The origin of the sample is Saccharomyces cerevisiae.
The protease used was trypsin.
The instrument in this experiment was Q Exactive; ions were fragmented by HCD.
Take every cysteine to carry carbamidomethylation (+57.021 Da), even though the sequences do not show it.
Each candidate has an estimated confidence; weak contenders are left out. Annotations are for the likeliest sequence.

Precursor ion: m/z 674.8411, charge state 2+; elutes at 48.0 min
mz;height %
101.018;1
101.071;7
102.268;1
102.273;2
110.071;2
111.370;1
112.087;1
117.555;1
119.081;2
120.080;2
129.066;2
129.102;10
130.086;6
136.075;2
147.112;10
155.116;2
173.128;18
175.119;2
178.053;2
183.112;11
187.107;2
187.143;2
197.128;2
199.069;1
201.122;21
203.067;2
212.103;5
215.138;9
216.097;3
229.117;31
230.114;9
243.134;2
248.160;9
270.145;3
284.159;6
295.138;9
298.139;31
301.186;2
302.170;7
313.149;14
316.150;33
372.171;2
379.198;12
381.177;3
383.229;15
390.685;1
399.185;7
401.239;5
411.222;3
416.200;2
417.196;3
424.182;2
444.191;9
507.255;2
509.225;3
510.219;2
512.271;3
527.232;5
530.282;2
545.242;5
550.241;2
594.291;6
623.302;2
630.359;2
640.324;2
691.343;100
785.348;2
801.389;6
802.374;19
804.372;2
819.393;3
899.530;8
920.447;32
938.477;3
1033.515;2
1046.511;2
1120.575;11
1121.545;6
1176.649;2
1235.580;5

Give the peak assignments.
101.071 Imm-Q | 129.102 y1-H2O | 130.086 y1-NH3 | 147.112 y1 | 187.143 int(LT-CO) | 197.128 int(LT-H2O) | 201.122 a2 | 203.067 int(DS) | 212.103 int(TQ-H2O) | 215.138 int(LT) | 216.097 int(SQ) | 229.117 b2 | 230.114 int(TQ) | 248.160 y2 | 284.159 int(SLT-H2O) | 295.138 int(QPS-H2O) | 298.139 b3-H2O | 302.170 int(SLT) | 313.149 int(QPS) | 316.150 b3 | 379.198 y3 | 411.222 b4-H2O | 417.196 int(DSLT) | 444.191 int(PSQM) | 507.255 y4 | 512.271 b5-H2O | 530.282 b5 | 594.291 y5 | 640.324 b6-H2O | 691.343 y6 | 801.389 y7-H2O | 802.374 y7-NH3 | 819.393 y7 | 920.447 y8 | 1033.515 y9 | 1120.575 y10 | 1235.580 y11

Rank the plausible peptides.
LDSLTQPSQMTK (prob. 99%)

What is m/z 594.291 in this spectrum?
Identity of m/z 594.291: y5 - the last 5 residues (SQMTK), charge 1+.

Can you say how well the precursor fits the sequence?
Since the calculated m/z is 674.8425, the error works out to -2.1 ppm.

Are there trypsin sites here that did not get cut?
No missed sites.

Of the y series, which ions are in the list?
y1, y2, y3, y4, y5, y6, y7, y8, y9, y10 and y11.